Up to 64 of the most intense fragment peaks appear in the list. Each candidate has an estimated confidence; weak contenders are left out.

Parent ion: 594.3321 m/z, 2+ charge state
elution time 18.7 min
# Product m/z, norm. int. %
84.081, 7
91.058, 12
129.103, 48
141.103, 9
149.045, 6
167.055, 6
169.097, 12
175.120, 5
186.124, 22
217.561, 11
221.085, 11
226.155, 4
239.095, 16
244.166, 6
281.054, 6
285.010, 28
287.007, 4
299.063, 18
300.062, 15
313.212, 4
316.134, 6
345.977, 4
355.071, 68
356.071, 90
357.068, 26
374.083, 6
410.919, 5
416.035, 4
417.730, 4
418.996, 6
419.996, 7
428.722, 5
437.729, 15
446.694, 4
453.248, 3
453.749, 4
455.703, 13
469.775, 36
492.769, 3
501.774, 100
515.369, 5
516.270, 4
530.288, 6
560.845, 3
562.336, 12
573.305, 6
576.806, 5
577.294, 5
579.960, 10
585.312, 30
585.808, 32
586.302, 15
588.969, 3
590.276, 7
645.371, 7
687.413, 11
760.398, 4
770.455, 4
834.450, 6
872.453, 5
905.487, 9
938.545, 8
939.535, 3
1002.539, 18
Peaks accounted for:
- 84.08: immonium K-NH3
- 129.10: y(1)-H2O
- 169.10: b(2)-NH3
- 186.12: b(2)
- 316.13: internal PAM[Oxidation]
- 417.73: y(7)^2
- 453.25: y(8)^2
- 453.75: y(8)^2+i
- 469.78: y(9)-CH4SO^2
- 492.77: y(9)-H2O^2
- 501.77: y(9)^2
- 515.37: y(4)
- 562.34: prec-CH4SO^2
- 687.41: y(6)
- 770.46: y(7)-CH4SO
- 834.45: y(7)
- 905.49: y(8)
- 938.55: y(9)-CH4SO
- 1002.54: y(9)
Proposed sequence: GKPAM[Oxidation]GDVLRK
Conf.: confident, 99%
Mods: oxidation on M5
Theoretical neutral mass: 1186.6492 Da
Precursor error: +0.4 ppm
Share of listed intensity explained: 36%
Bonds covered: 5 of 10
Protein match: FMR1-interacting protein NUFIP2 (Nufip2, Q5F2E7)
Protein positions: 292-302
Protein's organism: Mus musculus
Observed mass: 1186.650 Da

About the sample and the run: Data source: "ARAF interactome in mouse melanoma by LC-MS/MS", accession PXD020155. Species: Mus musculus. Digest: trypsin. Spectra were acquired by HCD fragmentation; the instrument was Q Exactive HF-X.